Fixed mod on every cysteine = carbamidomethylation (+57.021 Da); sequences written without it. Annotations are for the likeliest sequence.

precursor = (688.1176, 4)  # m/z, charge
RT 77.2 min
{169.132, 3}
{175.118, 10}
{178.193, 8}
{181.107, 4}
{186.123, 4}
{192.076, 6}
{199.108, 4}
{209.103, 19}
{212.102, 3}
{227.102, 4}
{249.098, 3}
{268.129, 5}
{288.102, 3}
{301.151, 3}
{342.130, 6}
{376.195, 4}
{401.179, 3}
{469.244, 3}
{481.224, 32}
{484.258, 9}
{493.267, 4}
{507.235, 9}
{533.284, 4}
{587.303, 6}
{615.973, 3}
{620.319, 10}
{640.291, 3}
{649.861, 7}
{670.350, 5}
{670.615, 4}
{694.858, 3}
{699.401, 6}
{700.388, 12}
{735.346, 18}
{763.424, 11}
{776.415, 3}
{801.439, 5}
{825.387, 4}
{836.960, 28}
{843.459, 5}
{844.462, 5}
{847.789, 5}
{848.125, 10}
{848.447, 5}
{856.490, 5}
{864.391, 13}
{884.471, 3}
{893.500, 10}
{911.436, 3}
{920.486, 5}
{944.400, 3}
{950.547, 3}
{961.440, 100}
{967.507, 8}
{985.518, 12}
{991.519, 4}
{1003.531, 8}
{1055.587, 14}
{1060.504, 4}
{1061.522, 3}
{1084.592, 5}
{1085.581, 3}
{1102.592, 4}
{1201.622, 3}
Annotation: {"y1": 175.118, "y8": 856.490, "y12²⁺": 649.861, "y13²⁺": 699.401, "y14²⁺": 763.424, "y15²⁺": 836.960, "y16²⁺": 893.500, "y19²⁺": 1055.587, "y23³⁺": 847.789, "b2": 209.103, "b6": 640.291, "a2": 181.107, "internal-DGK": 301.151, "y23³⁺ 13C": 848.125}
Interpretation: AHMDGKPNLIFQVANTRPSPLTSVR
Estimated probability: 90%
Formula: C120H197N37O35S | Precursor mass error: -2.9 ppm | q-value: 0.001 | From protein: Inward rectifier potassium channel 13 (KCNJ13, O60928) | Location: 179-203 | Measured neutral mass: 2748.441 Da | Termini: one end was not made by the enzyme | Residues the ladder does not order: A1-H2, M3-K6, P7-L9, A14-R17, P18-V24

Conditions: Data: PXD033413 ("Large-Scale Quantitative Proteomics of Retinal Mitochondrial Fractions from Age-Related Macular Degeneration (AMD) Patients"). This sample is of Homo sapiens origin. Sample details: material: retinal pigment epithelium, organelle-enriched fraction; clinical group: early AMD (Minnesota Grading System stage 2). The protein sample was treated with trypsin for digestion. The instrument in this experiment was Orbitrap Fusion Lumos.